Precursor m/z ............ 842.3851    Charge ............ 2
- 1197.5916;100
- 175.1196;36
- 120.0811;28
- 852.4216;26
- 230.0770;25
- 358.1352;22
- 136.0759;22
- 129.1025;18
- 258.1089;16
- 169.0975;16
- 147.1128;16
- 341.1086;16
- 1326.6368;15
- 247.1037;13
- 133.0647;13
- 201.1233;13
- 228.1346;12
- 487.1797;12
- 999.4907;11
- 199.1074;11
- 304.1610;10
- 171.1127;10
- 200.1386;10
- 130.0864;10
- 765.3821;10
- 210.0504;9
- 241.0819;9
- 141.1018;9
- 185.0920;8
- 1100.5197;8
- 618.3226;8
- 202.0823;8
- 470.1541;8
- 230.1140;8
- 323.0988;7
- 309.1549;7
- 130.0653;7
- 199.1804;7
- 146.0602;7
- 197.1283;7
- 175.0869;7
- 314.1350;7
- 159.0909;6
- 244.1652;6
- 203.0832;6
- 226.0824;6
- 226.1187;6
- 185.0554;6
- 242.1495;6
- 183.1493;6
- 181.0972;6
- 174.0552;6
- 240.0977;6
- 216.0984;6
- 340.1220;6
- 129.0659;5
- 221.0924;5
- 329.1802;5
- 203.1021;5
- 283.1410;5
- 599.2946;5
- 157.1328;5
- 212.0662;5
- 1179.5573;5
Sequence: DNQEPTFSFTNVER (0.99)
Calculated monoisotopic mass: 1682.7536 Da
Protein match: Vitellogenin-6 (vit-6, P18948)
Taxon: Caenorhabditis elegans
Neutral mass: 1682.756 Da
Stretches of unproven order: D1-N2, P5-T6, T10-V12
Peak assignments: 175.1196: y1 | 304.1610: y2 | 618.3226: y5 | 765.3821: y6 | 852.4216: y7 | 999.4907: y8 | 1197.5916: y10 | 599.2946: y10++ | 1326.6368: y11 | 230.0770: b2 | 358.1352: b3 | 487.1797: b4 | 212.0662: b2-H2O | 340.1220: b3-H2O | 341.1086: b3-NH3 | 470.1541: b4-NH3 | 202.0823: a2 | 171.1127: int PT-CO | 181.0972: int PT-H2O | 199.1074: int PT | 216.0984: int TN | 230.1140: int QE-CO | 240.0977: int QE-H2O | 258.1089: int QE | 120.0811: F immonium

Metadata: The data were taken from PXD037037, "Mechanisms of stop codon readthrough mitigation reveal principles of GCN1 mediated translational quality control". Species in the dataset: Caenorhabditis elegans and Homo sapiens. The digest was prepared with trypsin. Instrument: Q Exactive HF; fragmentation: HCD.